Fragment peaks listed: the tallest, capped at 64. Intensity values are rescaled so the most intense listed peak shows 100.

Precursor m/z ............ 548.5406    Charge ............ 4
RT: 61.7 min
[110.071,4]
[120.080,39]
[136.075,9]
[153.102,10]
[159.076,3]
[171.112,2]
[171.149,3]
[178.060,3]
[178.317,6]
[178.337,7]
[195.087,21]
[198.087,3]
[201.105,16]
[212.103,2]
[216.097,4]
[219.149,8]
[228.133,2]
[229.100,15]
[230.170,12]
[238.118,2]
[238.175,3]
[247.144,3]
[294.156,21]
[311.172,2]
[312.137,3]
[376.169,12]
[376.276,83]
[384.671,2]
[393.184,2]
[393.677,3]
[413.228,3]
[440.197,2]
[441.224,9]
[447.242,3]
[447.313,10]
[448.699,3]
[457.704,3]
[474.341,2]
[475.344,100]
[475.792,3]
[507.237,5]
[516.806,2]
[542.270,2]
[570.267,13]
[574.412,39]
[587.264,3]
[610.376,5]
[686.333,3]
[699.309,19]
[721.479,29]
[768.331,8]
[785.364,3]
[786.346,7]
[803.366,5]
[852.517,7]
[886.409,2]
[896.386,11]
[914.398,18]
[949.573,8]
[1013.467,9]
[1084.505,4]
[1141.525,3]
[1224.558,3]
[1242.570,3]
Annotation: y(1) 376.276, y(2) 475.344, y(2)++ 238.175, y(3) 574.412, y(4) 721.479, y(5) 852.517, y(6) 949.573, b(2) 195.087, b(3) 294.156, b(4) 441.224, b(5) 570.267, b(6) 699.309, b(7) 786.346, b(7)++ 393.677, b(8) 914.398, b(8)++ 457.704, b(9) 1013.467, b(9)++ 507.237, b(10) 1084.505, b(11) 1141.525, b(12) 1242.570, y(7)-H2O++ 516.806, b(7)-H2O 768.331, b(7)-H2O++ 384.671, b(8)-H2O 896.386, b(8)-H2O++ 448.699, b(12)-H2O 1224.558, a(4) 413.228, a(5) 542.270, a(8) 886.409, int(GT) 159.076, int(VA) 171.112, int(SQ-H2O) 198.087, int(PM-CO) 201.105, int(SQ) 216.097, int(VF-CO) 219.149, int(QV) 228.133, int(PM) 229.100, int(VF) 247.144, int(PMF) 376.169, imm. H 110.071, imm. F 120.080, cleaved tag 230.170
Likeliest peptide: GHVFEESQVAGTPMFVVK[+229.1629] [99%]
Elemental formula: C97[13C]4H156N23[15N]O28S
Precursor mass error: -0.6 ppm
Intensity explained: 86%
Backbone bonds with an ion: 16 of 17
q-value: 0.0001
Protein: Elongation factor 2 (EEF2, P13639)
Protein's organism: Homo sapiens
Observed mass: 2190.133 Da
Residues whose order the peaks leave open: G1-H2

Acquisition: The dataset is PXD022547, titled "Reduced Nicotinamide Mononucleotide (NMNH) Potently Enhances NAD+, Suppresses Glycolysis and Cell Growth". Species of origin: Homo sapiens. Sample details: material: cultured cells. Protease for the digest: trypsin. MS instrument: Orbitrap Fusion Lumos | fragmentation: HCD.